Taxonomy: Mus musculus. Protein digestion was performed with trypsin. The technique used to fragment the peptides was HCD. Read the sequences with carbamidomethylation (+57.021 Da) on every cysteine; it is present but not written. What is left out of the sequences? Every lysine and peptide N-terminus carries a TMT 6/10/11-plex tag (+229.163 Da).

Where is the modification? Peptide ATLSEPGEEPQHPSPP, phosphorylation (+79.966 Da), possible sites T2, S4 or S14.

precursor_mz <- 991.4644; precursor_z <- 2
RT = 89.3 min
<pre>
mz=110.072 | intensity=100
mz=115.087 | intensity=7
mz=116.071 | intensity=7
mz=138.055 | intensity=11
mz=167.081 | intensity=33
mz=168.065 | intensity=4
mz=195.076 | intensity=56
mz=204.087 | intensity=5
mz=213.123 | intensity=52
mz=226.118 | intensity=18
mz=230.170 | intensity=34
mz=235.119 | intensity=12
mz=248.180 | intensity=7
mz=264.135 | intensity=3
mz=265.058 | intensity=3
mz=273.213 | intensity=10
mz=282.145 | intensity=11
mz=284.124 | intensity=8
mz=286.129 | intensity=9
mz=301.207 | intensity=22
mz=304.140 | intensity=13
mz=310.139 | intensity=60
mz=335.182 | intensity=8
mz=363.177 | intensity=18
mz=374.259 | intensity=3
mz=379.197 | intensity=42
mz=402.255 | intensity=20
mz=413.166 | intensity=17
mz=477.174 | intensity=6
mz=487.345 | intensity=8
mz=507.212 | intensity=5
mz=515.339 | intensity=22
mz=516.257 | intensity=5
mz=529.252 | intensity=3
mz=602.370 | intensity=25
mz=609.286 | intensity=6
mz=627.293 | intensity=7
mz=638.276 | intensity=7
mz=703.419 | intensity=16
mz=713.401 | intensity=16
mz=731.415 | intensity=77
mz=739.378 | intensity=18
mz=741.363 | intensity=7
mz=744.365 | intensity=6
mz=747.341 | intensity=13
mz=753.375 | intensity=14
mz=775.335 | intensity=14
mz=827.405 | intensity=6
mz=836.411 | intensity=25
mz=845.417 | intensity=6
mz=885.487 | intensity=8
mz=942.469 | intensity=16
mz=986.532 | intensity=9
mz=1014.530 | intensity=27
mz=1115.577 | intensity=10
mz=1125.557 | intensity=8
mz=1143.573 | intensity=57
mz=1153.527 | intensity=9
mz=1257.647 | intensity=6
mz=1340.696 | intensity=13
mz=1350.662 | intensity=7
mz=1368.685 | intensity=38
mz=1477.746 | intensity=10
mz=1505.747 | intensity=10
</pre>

The site is S14, and the peptide is written ATLSEPGEEPQHPS[+79.9663]PP. A fit to b5 at 731.415, b9 at 1143.573 and b11 at 1368.685 is obtained with S14 and not with S4. On the basis of b5 at 731.415, b9 at 1143.573 and b11 at 1368.685, the site that fits is S14, not T2.

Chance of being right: 0.99
Peak assignments: 110.07: immonium H; 116.07: y1; 213.12: y2; 226.12: int. PQ; 230.17: whole tag; 235.12: int. HP; 265.06: int. PS[+79.9663]; 273.21: a1; 282.15: y3-H3PO4; 284.12: int. EPG; 301.21: b1; 363.18: int. PQH; 374.26: a2; 379.20: y4-H3PO4; 402.26: b2; 413.17: int. EPGE; 477.17: y4; 487.35: a3; 515.34: b3; 516.26: y5-H3PO4; 602.37: b4; 638.28: int. PGEEPQ; 703.42: a5; 713.40: b5-H2O; 731.42: b5; 741.36: y7-H3PO4; 744.37: b12-H2O 2+; 753.38: b12 2+; 836.41: b14-H3PO4 2+; 885.49: b7; 942.47: parent-H3PO4 2+; 986.53: a8; 1014.53: b8; 1115.58: a9; 1125.56: b9-H2O; 1143.57: b9; 1153.53: y11-H3PO4; 1340.70: a11; 1350.66: b11-H2O; 1368.69: b11; 1477.75: a12; 1505.75: b12